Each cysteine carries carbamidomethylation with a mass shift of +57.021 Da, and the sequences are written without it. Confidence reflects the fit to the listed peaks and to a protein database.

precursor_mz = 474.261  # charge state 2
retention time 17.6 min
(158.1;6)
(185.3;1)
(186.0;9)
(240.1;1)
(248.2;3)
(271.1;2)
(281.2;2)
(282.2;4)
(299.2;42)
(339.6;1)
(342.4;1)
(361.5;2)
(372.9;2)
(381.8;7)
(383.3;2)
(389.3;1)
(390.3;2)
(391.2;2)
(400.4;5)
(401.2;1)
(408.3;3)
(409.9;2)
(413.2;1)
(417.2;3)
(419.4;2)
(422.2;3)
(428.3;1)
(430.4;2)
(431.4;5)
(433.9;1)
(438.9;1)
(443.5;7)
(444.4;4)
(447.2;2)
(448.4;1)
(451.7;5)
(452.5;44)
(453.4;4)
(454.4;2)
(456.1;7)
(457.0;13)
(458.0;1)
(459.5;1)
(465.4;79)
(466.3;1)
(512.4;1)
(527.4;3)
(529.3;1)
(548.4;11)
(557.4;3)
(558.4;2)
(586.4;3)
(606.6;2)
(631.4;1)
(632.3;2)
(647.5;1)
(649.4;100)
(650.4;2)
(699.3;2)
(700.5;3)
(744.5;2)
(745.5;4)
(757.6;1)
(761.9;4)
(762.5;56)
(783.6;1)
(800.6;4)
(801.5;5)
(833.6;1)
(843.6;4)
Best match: NAITEK(+43.01)TK
Conf.: strong, 90%
Close rivals: n/a
Cleavages seen: 6 of 7 | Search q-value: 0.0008 | Organism: Bacillus subtilis | Observed mass: 946.507 Da | Residues whose order the peaks leave open: N1-A2
Annotation: y5 649.4; precursor-18^2+ 465.4; y6 762.5; b3 299.2; y4 548.4; b2 186.0; y6^2+ 381.8; a2 158.1; b4 400.4; b7 801.5; b3-17 282.2; y6-17 745.5; y2 248.2; b6 700.5; y3 419.4; y5 isotope 650.4; b4 isotope 401.2

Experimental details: The sample comes from Bacillus subtilis subsp. subtilis str. 168. Sample conditions: strain: 168 trp+; material: cells; extract: Lys-C digest; method: LTQ Orbitrap Elite, CID. MS/MS fragmentation: CID. Expect fragment mass errors of up to 0.5 m/z.